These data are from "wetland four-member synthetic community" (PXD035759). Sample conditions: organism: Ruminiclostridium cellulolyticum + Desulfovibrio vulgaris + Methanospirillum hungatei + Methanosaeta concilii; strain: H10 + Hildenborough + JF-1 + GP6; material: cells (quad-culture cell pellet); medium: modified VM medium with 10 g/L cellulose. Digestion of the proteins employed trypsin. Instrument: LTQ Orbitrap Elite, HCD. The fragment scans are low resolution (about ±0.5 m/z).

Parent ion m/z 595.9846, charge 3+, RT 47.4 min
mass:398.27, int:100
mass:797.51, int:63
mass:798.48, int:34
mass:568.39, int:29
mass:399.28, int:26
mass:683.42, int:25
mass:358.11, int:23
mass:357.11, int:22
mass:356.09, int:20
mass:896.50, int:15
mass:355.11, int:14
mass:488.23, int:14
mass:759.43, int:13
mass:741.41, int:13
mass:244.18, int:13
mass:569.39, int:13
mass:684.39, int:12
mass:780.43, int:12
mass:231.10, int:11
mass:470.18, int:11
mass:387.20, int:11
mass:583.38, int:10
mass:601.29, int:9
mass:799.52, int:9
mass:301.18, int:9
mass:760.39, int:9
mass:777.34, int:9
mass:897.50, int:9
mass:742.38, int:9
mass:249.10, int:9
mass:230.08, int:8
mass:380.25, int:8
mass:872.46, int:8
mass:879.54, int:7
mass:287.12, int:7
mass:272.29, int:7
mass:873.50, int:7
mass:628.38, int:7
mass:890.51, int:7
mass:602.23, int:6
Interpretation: EFQTITGLVNDGIPGPK
Est. probability: 99%
Close rivals: -
Modified residues: none; Theoretical neutral mass: 1784.9309 Da; Share of listed intensity explained: 65%; From protein: Peptidase M15B and M15C DD-carboxypeptidase VanY/endolysin (Ccel_1487, B8I214); Position in protein: 155-171; Species: Ruminiclostridium cellulolyticum; Observed mass: 1784.932 Da; Residues whose order the peaks leave open: E1-G7, G12-I13, P16-K17
Matched peaks: 244.18 is y2, 249.10 is a2, 301.18 is y3, 380.25 is y4-18, 387.20 is b3-18, 398.27 is y4, 488.23 is b4-18, 568.39 is y6, 569.39 is y6 13C, 683.42 is y7, 684.39 is y7 13C, 759.43 is b7-18, 777.34 is b7, 780.43 is y8-17, 797.51 is y8, 798.48 is y8 13C, 872.46 is b8-18, 879.54 is y9-17, 890.51 is b8, 896.50 is y9, 897.50 is y9 13C